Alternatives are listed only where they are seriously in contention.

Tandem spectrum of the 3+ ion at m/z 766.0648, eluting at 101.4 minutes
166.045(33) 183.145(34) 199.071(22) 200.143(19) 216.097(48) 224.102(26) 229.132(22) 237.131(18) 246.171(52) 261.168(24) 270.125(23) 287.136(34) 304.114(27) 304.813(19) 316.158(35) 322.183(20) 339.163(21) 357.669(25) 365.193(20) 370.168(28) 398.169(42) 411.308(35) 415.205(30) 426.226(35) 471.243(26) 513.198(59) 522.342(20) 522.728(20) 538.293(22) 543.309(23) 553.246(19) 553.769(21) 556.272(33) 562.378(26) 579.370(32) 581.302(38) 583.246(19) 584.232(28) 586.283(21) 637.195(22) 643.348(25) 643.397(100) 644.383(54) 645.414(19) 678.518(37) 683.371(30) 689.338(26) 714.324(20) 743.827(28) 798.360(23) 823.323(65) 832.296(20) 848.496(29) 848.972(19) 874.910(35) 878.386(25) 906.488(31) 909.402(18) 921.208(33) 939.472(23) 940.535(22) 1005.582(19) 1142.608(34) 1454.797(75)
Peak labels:
ion	m/z
y8	906.49
y9 +V	1005.58
y10 +H	1142.61
y13 +QLA	1454.80
b2 +QS	216.10
b3 +A	287.14
b2-NH3	199.07
b4-NH3	398.17
b5-NH3	513.20
b6-H2O	583.25
b6-NH3	584.23
Best candidate: QSAQDALQQLAHVLSLMESVK (0.90)
Modified residues: none; Chemical formula: C98H166N28O33S; Theoretical neutral mass: 2295.1893 Da; Precursor mass error: -7.3 ppm; Organism: Rattus norvegicus; Order not fixed by the main ion series: Q1-S2, Q4-Q8, Q9-A11, L14-K21

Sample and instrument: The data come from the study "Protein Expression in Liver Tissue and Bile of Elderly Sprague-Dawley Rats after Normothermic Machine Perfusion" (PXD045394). organism=Rattus norvegicus. The study asks how donor age affects liver graft quality during normothermic ex vivo machine perfusion. Livers from 3- and 12-month-old rats were either perfused for 6 hours at 37 °C or kept in static cold storage as reference (6 per group). Liver tissue and bile after perfusion were analysed by label-free proteomics. Experimental condition: strain: Sprague-Dawley; material: liver tissue. The protein sample was treated with trypsin for digestion. For these measurements the instrument was impact II.